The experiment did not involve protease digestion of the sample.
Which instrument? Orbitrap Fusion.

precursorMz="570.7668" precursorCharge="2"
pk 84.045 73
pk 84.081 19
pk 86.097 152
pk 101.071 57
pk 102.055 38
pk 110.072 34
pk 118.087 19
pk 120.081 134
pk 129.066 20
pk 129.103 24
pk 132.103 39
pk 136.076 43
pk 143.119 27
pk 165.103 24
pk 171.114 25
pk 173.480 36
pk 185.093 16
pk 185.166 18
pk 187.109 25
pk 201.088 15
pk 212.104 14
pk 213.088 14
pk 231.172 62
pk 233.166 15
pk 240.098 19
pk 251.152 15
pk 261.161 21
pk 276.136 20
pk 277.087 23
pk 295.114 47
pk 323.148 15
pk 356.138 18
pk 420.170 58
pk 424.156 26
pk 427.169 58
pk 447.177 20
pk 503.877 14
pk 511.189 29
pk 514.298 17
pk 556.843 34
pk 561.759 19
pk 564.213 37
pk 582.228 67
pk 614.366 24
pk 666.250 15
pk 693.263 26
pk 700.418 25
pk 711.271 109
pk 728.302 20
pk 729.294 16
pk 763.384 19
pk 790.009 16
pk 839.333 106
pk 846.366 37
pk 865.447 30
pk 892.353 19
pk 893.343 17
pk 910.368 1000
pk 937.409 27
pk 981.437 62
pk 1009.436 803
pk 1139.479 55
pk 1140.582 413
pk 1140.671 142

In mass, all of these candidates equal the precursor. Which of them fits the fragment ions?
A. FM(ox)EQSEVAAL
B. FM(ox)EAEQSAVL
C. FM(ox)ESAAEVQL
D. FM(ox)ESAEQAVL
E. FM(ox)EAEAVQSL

It is D, FM(ox)ESAEQAVL.

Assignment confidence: very high
Interpreted peaks:
84.045,imm E-H2O
86.097,imm L/I
101.071,imm Q
102.055,imm E
120.081,imm F
132.103,y1
143.119,internal-AV-CO
171.114,internal-AV
201.088,internal-AE
231.172,y2
277.087,internal-M(ox)E
295.114,b2
424.156,b3
511.189,b4
561.759,prec-H2O 2+
564.213,b5-H2O
582.228,b5
693.263,b6-H2O
711.271,b6
839.333,b7
846.366,b8-CH4SO
892.353,b8-H2O
893.343,b8-NH3
910.368,b8
981.437,a9
1009.436,b9